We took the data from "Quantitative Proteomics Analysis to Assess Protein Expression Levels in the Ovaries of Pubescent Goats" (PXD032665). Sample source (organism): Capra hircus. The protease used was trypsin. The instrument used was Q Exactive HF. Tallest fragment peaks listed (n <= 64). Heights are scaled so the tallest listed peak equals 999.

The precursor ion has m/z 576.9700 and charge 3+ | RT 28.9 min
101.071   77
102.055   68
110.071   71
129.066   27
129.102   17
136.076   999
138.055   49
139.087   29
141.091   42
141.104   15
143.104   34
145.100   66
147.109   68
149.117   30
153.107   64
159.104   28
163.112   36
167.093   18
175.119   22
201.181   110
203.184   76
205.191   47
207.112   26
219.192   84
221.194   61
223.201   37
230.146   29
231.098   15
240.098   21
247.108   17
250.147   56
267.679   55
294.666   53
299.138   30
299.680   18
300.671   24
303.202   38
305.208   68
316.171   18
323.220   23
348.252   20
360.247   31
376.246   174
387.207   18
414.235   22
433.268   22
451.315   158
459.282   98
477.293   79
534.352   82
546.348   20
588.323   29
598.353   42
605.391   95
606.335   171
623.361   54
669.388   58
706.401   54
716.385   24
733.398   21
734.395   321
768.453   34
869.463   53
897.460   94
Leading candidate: [iTRAQ8plex]-ATEQYYAM[Oxidation]K[iTRAQ8plex]
P(correct): 0.99
Modified residues: an iTRAQ 8-plex tag on the N-terminus, oxidation on M8 and an iTRAQ 8-plex tag on K9
Elemental formula: C63[13C]14H121N17[15N]2O23S
Calculated mass: 1727.9014 Da
Error: -7.6 ppm
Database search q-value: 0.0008
Measured neutral mass: 1727.888 Da
Annotation:
* 101.071 = imm(Q)
* 102.055 = imm(E)
* 136.076 = imm(Y)
* 231.098 = internal TE
* 267.679 = y2-64^2
* 299.680 = y2^2
* 305.208 = tag ion
* 348.252 = a1
* 376.246 = b1
* 451.315 = y1
* 459.282 = b2-18
* 477.293 = b2
* 534.352 = y2-64
* 588.323 = b3-18
* 598.353 = y2
* 605.391 = y3-64
* 606.335 = b3
* 669.388 = y3
* 706.401 = a4
* 716.385 = b4-18
* 734.395 = b4
* 768.453 = y4-64
* 869.463 = a5
* 897.460 = b5